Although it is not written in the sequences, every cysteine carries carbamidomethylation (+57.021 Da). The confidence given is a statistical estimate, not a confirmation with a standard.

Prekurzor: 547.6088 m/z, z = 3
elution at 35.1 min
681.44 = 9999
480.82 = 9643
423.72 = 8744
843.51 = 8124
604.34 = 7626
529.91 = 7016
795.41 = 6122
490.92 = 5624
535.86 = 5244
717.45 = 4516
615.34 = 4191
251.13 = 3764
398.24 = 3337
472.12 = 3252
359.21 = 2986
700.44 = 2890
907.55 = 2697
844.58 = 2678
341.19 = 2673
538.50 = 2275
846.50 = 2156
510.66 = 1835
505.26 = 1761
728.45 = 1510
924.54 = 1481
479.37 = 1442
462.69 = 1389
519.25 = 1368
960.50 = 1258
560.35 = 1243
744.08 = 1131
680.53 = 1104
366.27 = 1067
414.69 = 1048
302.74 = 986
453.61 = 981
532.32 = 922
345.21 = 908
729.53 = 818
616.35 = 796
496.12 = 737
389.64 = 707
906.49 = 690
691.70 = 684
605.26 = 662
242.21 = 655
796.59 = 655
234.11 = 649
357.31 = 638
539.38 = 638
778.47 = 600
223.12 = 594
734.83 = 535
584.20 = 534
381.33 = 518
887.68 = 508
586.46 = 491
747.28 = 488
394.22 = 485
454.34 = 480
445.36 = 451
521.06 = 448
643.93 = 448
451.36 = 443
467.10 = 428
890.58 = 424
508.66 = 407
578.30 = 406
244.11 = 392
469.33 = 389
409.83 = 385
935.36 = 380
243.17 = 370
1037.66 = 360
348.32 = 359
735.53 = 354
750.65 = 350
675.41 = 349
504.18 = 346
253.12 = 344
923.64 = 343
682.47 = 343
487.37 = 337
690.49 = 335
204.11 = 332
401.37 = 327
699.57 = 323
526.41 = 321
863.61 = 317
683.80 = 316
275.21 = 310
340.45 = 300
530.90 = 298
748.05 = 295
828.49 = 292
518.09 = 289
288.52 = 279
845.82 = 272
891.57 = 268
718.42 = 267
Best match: HHTEVLENPDNISK[Label:13C(6)15N(2)] (confidence 0.99)
Intensity explained: 49%
Backbone bonds with an ion: 10 of 13
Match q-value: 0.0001
Protein match: Flotillin-like protein FloA (floA, A6QHB6)
Location: 187-200
Protein's organism: Staphylococcus aureus
Order taken from the database: T3-E4, P9-D10
Fragment assignments: 242.21 y2 | 469.33 y4 | 681.44 y6 | 341.19 y6^2+ | 795.41 y7 | 398.24 y7^2+ | 924.54 y8 | 462.69 y8^2+ | 1037.66 y9 | 519.25 y9^2+ | 275.21 b2 | 505.26 b4 | 604.34 b5 | 302.74 b5^2+ | 717.45 b6 | 846.50 b7 | 423.72 b7^2+ | 960.50 b8 | 480.82 b8^2+ | 643.93 b11^2+ | 700.44 b12^2+ | 744.08 b13^2+ | 451.36 y4-H2O | 828.49 b7-H2O | 414.69 b7-H2O^2+ | 359.21 b6^2+ or b3-NH3 | 605.26 b5 M+1 | 682.47 y6 M+1 | 718.42 b6 M+1 | 796.59 y7 M+1

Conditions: Organism(s): Staphylococcus aureus subsp. aureus str. Newman. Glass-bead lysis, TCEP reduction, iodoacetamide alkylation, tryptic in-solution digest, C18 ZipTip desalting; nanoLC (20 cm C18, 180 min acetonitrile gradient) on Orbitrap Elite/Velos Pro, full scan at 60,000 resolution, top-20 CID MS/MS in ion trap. Protein digestion was performed with trypsin. The technique used to fragment the peptides was CID. The fragment scans are low resolution (about ±0.5 m/z).